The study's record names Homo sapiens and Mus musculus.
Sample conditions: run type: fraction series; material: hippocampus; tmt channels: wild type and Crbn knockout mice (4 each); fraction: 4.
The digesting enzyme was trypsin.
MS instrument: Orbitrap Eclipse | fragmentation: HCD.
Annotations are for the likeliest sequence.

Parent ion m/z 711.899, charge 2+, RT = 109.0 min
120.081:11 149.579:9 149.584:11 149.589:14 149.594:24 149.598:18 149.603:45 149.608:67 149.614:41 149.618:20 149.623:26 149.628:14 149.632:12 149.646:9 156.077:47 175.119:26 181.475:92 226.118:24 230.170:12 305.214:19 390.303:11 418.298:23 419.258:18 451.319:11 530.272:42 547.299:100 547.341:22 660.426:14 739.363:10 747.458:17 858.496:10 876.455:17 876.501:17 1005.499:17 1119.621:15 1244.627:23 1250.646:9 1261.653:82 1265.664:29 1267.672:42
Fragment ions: 175.119 is y1 | 547.299 is y4 | 876.455 is y7 | 1005.499 is y8 | 418.298 is b1 | 547.341 is b2 | 660.426 is b3 | 747.458 is b4 | 876.501 is b5 | 530.272 is y4-NH3 | 858.496 is b5-H2O | 390.303 is a1 | 120.081 is F immonium | 305.214 is intact tag
Top hit: [TMTpro]-LELSEPQFR - 99%
Modified residues: a TMTpro tag on the N-terminus
Explained intensity: 32%
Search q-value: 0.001
Observed mass: 1421.783 Da
Order taken from the database: P6-F8